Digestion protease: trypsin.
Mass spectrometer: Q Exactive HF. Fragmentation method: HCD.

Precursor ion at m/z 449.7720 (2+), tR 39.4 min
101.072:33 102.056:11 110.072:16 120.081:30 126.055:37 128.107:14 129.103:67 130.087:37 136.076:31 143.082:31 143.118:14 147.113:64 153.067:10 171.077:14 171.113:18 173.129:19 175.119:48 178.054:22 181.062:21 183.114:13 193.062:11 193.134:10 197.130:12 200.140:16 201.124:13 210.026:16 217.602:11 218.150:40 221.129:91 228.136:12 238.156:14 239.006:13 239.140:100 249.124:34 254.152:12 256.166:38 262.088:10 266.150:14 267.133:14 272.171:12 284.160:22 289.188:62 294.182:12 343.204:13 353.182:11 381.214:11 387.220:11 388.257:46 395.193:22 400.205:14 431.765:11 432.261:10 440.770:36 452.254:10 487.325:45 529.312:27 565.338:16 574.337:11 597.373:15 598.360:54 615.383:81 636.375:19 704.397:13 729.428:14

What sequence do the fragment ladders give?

Converting the precursor at m/z 449.7720 (2+) to neutral mass gives 897.529 Da.

The y series goes from the C-terminus, and its starting value is water plus a proton (19.018):
y1 147.113: +128.095 = K
y2 218.150: +71.037 = A
y3 289.188: +71.038 = A
y4 388.257: +99.069 = V
y5 487.325: +99.068 = V
y6 615.383: +128.058 = Q
Delta (MH+ - last y): 283.15 = a gap, not read here

b-ion series, N-terminus onward, starting at 1.007 (a proton):
b1 171.077: +170.070 = Q with the terminal +42.01
b2 284.160: +113.083 = L/I

Result: [+42.0106]-QIQVVAAK, 897.528 Da (calculated). The masses do not tell L from I, so that choice is not read from the ladders.

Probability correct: 85%
Annotated peaks:
  615.383 y6
  129.103 y1-H2O
  147.113 y1
  289.188 y3
  598.360 y6-NH3
  388.257 y4
  487.325 y5
  218.150 y2
  256.166 a2
  130.087 y1-NH3
  440.770 p-H2O++
  101.072 immonium Q
  143.082 a1
  284.160 b2
  395.193 b3-NH3
  200.140 y2-H2O
  267.133 b2-NH3
  171.077 b1
  266.150 b2-H2O
  201.124 y2-NH3